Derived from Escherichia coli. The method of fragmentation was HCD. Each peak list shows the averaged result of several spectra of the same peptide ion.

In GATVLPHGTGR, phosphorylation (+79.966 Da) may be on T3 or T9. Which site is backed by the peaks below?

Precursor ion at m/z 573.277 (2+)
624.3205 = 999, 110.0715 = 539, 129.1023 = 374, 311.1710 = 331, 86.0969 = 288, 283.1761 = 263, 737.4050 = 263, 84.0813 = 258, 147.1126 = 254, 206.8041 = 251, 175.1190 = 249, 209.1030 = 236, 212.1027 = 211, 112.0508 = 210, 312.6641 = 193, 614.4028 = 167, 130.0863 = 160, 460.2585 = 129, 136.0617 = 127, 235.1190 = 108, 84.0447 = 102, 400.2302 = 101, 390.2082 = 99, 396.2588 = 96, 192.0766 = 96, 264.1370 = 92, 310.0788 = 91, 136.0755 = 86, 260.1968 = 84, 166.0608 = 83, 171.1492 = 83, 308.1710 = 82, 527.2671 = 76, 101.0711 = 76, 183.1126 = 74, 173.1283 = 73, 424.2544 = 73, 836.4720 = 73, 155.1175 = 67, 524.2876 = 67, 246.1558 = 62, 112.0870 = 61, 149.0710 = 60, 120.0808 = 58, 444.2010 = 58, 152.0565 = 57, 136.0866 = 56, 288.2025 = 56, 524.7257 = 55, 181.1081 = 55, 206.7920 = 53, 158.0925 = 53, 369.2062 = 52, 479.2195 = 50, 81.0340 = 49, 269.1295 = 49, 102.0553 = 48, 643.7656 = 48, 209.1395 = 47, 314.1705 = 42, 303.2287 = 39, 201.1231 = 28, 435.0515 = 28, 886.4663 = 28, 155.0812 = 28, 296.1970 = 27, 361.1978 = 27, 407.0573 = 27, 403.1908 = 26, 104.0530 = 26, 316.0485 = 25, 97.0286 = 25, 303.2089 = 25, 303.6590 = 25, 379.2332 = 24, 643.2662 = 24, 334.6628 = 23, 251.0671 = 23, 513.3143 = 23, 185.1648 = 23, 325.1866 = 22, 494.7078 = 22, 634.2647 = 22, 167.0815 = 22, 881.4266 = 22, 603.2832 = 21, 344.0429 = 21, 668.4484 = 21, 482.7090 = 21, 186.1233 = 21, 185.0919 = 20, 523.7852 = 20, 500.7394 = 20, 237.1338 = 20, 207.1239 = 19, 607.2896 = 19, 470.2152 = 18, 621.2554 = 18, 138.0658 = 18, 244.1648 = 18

The location is T3: GAT[Phospho]VLPHGTGR. Agreement with y6(2+) at 312.6641, y6 at 624.3205 and y7 at 737.4050 is found for T3 but not for T9.

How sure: almost certain
Marked peaks:
imm(L/I): 86.10
a2: 101.07
imm(H): 110.07
imm(R-NH3): 112.09
y1-NH3: 158.09
y1: 175.12
internal PH-CO: 207.12
b3-H3PO4: 212.10
internal PH: 235.12
y5(2+): 264.14
y6-H2O(2+): 303.66
b3: 310.08
b4-H3PO4: 311.17
y6(2+): 312.66
y7(2+): 369.21
y4: 390.21
b5-H3PO4: 424.25
y9-H3PO4(2+): 460.26
p-H3PO4(2+): 524.29
y5: 527.27
y6-NH3: 607.29
y6: 624.32
y7: 737.41
y8: 836.47